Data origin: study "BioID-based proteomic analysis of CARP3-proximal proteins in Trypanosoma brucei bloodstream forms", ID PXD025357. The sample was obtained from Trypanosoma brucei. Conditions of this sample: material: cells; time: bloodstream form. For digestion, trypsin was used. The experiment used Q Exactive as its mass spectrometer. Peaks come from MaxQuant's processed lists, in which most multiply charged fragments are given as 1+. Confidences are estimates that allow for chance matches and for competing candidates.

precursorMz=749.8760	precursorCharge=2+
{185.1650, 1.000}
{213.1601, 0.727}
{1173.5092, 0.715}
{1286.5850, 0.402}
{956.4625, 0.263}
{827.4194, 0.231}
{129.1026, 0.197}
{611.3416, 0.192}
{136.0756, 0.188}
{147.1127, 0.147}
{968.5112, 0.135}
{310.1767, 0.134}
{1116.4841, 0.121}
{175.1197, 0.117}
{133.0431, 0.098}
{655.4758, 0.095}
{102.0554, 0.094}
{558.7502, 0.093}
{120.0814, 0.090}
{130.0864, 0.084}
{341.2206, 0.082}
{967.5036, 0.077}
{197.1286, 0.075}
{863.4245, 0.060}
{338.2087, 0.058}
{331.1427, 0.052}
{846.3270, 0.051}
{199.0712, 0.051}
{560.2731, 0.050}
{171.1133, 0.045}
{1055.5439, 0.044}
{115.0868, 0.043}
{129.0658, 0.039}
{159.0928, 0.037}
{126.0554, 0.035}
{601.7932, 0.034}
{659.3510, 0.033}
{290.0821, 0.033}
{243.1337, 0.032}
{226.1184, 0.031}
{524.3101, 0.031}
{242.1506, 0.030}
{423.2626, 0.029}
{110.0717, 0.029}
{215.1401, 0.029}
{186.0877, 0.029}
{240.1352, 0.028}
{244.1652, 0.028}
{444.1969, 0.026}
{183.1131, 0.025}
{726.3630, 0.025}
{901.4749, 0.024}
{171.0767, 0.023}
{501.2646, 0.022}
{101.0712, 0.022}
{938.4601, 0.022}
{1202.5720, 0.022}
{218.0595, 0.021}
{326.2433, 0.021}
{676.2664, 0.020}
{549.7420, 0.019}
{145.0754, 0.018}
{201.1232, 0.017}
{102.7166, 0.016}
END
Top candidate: LVLGC[+57.0215]ETDSTLYK [secure]
Molecular formula: C65H107N15O23S | Calculated monoisotopic mass: 1497.7385 Da | Mass error: -0.7 ppm | Observed mass: 1497.737 Da | Order not fixed by the main ion series: L1-V2
Peak annotations: imm E (102.0554), y1-H2O+ (129.1026), y1-NH3+ (130.0864), imm C(cam) (133.0431), imm Y (136.0756), y1+ (147.1127), int. LG (171.1133), a2+ (185.1650), int. TL-H2O (197.1286), b2+ (213.1601), int. TL (215.1401), int. GC[+57.0215] (218.0595), int. C[+57.0215]E (290.0821), y2+ (310.1767), b3+ (326.2433), int. LGC[+57.0215] (331.1427), y3+ (423.2626), y4+ (524.3101), y9-H2O++ (549.7420), y9++ (558.7502), y5+ (611.3416), y6+ (726.3630), y7+ (827.4194), y8-H2O+ (938.4601), y8+ (956.4625), y9+ (1116.4841), y10+ (1173.5092), y11+ (1286.5850)